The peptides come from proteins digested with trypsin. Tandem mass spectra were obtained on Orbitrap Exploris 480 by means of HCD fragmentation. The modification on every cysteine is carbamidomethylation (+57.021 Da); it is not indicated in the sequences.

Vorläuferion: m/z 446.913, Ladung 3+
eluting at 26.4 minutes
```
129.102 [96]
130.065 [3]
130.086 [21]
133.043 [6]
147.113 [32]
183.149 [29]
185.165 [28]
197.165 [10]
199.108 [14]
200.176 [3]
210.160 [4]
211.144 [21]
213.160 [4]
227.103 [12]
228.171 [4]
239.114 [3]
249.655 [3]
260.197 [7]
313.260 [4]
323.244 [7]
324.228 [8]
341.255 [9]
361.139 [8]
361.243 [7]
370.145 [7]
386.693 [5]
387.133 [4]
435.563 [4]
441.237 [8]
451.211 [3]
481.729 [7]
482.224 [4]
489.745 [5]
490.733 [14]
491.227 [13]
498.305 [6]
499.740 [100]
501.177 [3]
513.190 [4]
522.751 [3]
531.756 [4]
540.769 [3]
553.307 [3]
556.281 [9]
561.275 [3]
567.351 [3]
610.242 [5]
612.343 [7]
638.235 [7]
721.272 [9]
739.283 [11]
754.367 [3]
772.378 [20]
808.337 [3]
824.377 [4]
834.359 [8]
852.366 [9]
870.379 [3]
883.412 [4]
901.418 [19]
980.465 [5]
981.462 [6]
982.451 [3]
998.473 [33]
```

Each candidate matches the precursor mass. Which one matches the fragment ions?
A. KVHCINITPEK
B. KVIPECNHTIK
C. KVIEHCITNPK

Answer: B
b and y ions that find a matching peak: 3 for A, 17 for B and 6 for C.

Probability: 0.99
Ion assignments: 129.10 -> y1-H2O | 130.09 -> y1-NH3 | 133.04 -> imm. C(cam) | 147.11 -> y1 | 185.17 -> int VI-CO | 199.11 -> int PE-CO | 200.18 -> a2 | 210.16 -> b2-H2O | 211.14 -> b2-NH3 | 213.16 -> int VI | 227.10 -> int PE | 228.17 -> b2 | 239.11 -> int HT | 249.66 -> y4^2 | 260.20 -> y2 | 313.26 -> a3 | 323.24 -> b3-H2O | 324.23 -> b3-NH3 | 341.26 -> b3 | 361.24 -> y3 | 386.69 -> y6^2 | 387.13 -> int PEC | 441.24 -> parent-NH3^3 | 451.21 -> y7^2 | 489.75 -> b8^2 | 490.73 -> y8-H2O^2 | 491.23 -> y8-NH3^2 | 498.31 -> y4 | 499.74 -> y8^2 | 501.18 -> int PECN | 513.19 -> int CNHT | 531.76 -> b9-NH3^2 | 556.28 -> y9^2 | 567.35 -> b5 | 612.34 -> y5 | 638.24 -> int PECNH | 739.28 -> int PECNHT | 754.37 -> y6-H2O | 772.38 -> y6 | 883.41 -> y7-H2O | 901.42 -> y7 | 980.47 -> y8-H2O | 998.47 -> y8